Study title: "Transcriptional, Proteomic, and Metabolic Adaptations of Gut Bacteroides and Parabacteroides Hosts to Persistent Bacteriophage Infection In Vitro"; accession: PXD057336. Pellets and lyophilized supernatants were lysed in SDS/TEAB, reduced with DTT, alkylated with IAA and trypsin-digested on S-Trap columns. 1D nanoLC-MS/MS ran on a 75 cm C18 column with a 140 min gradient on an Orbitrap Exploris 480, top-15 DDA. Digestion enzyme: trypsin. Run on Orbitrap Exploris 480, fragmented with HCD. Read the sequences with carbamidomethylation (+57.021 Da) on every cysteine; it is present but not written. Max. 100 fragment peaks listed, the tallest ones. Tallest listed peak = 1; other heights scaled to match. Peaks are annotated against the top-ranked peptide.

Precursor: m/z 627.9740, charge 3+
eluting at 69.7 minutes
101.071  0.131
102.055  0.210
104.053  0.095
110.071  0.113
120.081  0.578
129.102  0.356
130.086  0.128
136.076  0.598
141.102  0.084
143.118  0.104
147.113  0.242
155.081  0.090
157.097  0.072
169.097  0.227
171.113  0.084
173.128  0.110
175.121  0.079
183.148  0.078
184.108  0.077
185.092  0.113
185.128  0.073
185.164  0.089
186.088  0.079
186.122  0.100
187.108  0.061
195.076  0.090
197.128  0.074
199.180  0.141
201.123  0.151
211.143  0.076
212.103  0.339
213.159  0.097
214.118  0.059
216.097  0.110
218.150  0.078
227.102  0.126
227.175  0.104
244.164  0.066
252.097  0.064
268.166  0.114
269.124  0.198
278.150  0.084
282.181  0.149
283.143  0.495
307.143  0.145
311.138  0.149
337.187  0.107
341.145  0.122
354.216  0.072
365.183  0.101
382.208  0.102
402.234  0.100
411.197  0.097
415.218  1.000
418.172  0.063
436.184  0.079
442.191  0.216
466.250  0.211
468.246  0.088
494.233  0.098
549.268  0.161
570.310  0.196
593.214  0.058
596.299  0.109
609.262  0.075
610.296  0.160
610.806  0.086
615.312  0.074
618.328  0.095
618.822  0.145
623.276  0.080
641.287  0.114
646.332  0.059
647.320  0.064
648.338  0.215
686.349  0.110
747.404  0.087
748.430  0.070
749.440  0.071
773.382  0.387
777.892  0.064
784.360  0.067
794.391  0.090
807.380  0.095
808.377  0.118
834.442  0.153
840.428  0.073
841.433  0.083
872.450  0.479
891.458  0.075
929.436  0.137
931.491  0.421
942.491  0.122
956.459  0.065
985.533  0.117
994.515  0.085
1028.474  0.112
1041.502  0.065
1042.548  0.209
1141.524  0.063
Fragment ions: 101.071 = Q immonium, 102.055 = E immonium, 120.081 = F immonium, 129.102 = y(1)-H2O, 130.086 = y(1)-NH3, 136.076 = Y immonium, 147.113 = y(1), 283.143 = a(2), 307.143 = y(2), 311.138 = b(2), 411.197 = internal PANQ, 418.172 = y(3)-H2O, 436.184 = y(3), 466.250 = y(8)^2, 549.268 = y(4), 641.287 = internal PANQTE, 648.338 = y(5), 747.404 = y(6), 834.442 = y(7), 931.491 = y(8)
Likeliest peptide: FYPANQTEPSVVLECK (almost certain)
Chemical formula: C84H128N20O27S; Precursor error: +1.2 ppm; Bonds covered: 9 of 15; Observed mass: 1880.900 Da
Another precursor seems to contribute: NPGIVSAFSYAK/2 at m/z 627.33, with 212.103 = b(2), 218.150 = y(2), 269.124 = b(3), 382.208 = b(4), 468.246 = y(4), 615.312 = y(5), 686.349 = y(6), 773.382 = y(7), 872.450 = y(8), 985.533 = y(9), 1042.548 = y(10)